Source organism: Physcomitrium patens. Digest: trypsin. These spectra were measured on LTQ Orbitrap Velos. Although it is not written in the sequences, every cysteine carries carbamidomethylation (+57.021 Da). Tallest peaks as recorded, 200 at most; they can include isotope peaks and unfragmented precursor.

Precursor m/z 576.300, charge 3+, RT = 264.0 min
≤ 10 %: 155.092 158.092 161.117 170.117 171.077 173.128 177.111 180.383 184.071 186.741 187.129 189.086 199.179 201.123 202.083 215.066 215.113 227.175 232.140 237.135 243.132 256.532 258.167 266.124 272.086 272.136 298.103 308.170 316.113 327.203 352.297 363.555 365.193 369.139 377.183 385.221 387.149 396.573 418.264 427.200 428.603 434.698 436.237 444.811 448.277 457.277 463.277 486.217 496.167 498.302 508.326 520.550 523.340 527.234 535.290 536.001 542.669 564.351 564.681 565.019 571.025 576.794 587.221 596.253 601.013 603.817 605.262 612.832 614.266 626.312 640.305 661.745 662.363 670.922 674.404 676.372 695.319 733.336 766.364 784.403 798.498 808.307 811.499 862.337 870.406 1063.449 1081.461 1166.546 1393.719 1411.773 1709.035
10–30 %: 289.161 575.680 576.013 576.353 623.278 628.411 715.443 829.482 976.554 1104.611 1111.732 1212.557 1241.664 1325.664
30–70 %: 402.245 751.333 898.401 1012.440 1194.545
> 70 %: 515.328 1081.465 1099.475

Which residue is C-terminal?
The residue is arginine (R).

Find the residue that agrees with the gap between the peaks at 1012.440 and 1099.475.
The peaks are 87.035 apart, matching serine (S) with residue mass 87.032.

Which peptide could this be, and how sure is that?
(+42.01)-GDTAVHQFNSILLGGR
Posterior probability: 99%
Lower-ranked matches: n/a

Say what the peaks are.
515.328 (y5), 1081.465 (b10-H2O), 1099.475 (b10), 402.245 (y4), 1012.440 (b9), 1194.545 (b11-H2O), 898.401 (b8), 751.333 (b7), 1104.611 (y10), 715.443 (y7), 1212.557 (b11), 976.554 (y9), 628.411 (y6), 829.482 (y8), 289.161 (y3), 1241.664 (y11), 623.278 (b6), 369.139 (b4-H2O), 1411.773 (y13), 298.103 (b3-H2O), 387.149 (b4), 527.234 (internal HQFN), 316.113 (b3), 870.406 (a8), 486.217 (b5), 498.302 (y5-NH3), 272.136 (y3-NH3), 266.124 (internal HQ), 385.221 (y4-NH3), 365.193 (internal VHQ), 215.066 (b2), 662.363 (y12-NH3^2), 605.262 (b6-H2O), 199.179 (internal IL-CO), 227.175 (internal IL), 158.092 (y1-NH3), 237.135 (internal VH), 232.140 (y2), 308.170 (internal AVH), 173.128 (internal SI-CO), 201.123 (internal SI), 215.113 (y2-NH3), 258.167 (y5^2), 184.071 (internal NS-H2O), 202.083 (internal NS)